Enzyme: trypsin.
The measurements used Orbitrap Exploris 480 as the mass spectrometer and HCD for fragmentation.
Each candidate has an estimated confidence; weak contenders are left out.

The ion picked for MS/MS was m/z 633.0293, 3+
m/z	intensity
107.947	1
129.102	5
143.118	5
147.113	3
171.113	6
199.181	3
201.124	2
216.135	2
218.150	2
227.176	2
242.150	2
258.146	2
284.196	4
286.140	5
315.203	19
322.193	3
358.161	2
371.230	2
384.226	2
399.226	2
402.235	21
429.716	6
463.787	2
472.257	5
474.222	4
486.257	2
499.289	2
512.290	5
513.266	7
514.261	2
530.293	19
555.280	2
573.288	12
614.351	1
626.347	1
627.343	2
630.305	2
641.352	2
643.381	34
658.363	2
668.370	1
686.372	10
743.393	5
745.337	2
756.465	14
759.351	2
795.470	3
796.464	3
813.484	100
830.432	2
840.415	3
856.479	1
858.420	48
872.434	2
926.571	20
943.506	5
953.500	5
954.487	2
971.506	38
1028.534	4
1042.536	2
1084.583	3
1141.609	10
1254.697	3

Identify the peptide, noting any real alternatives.
SKEEVIGDIIGLLQSPAK (99%)

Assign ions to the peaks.
- y1-H2O, 129.102
- internal-IG-CO, 143.118
- y1, 147.113
- internal-IG, 171.113
- internal-II-CO, 199.181
- y2-NH3, 201.124
- b2, 216.135
- y2, 218.150
- internal-II, 227.176
- internal-LQ, 242.150
- internal-KE, 258.146
- internal-IIG, 284.196
- internal-IGD, 286.140
- y3, 315.203
- y6²⁺, 322.193
- internal-EEV, 358.161
- y4-H2O, 384.226
- internal-EVIG, 399.226
- y4, 402.235
- b8²⁺, 429.716
- y9²⁺, 463.787
- b4, 474.222
- b9²⁺, 486.257
- y5-H2O, 512.290
- y5-NH3, 513.266
- y5, 530.293
- b5-H2O, 555.280
- b5, 573.288
- y6-NH3, 626.347
- y6, 643.381
- b6-H2O, 668.370
- b6, 686.372
- b7, 743.393
- y7, 756.465
- y8-H2O, 795.470
- y8-NH3, 796.464
- y8, 813.484
- a8, 830.432
- b8-H2O, 840.415
- b8, 858.420
- y9, 926.571
- a9, 943.506
- b9-H2O, 953.500
- b9-NH3, 954.487
- b9, 971.506
- b10, 1084.583
- b11, 1141.609
- b12, 1254.697